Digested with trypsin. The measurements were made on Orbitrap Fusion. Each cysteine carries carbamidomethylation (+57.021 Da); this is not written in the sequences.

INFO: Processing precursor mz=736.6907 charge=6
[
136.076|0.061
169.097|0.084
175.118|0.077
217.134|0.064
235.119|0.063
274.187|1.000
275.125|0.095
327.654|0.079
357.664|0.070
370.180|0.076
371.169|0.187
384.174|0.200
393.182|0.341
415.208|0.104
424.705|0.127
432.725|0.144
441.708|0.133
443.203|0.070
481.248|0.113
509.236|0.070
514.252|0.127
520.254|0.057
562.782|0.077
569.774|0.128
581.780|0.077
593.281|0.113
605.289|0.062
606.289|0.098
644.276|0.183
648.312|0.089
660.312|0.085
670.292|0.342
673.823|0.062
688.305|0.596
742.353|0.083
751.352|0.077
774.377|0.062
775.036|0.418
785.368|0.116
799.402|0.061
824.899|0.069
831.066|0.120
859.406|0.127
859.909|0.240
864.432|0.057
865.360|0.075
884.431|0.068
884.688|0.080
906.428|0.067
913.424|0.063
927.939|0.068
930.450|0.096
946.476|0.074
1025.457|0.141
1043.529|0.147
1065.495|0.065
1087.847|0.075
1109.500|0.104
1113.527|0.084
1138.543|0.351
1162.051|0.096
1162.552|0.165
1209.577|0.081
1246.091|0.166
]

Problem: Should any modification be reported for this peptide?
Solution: Negative.

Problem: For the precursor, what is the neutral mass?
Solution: 4414.101 Da = 6 × (m/z − 1.00728).

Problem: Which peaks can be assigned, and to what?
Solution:
- y1, 175.118
- y2, 274.187
- y4, 520.254
- y5, 648.312
- y7, 913.424
- y9, 1138.543
- y9++, 569.774
- y10, 1209.577
- y10++, 605.289
- y11++, 673.823
- y12++, 742.353
- y14++, 859.406
- y15++, 927.939
- y18++, 1113.527
- y19++, 1162.051
- y19+++, 775.036
- y21++, 1246.091
- y21+++, 831.066
- b4, 443.203
- b7, 688.305
- b8++, 393.182
- b9++, 441.708
- b17++, 824.899
- b18++, 906.428
- b7-H2O, 670.292
- b8-H2O++, 384.174
- a4, 415.208
- a7, 660.312
- internal PA, 169.097
- internal PH, 235.119
- internal HH, 275.125
- internal PHHH, 509.236
- internal PPHHH, 606.289
- immonium Y, 136.076
- y14++ M+1, 859.909
- y19++ M+1, 1162.552

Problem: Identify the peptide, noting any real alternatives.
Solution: ASFHSGTPPPFGGASHLYIPAPPHHHPHHHAPQQHQMDVR - 99%

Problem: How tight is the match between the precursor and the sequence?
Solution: The m/z calculates to 736.6907, so the error is 0.0 ppm.

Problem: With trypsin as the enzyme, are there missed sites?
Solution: There are none.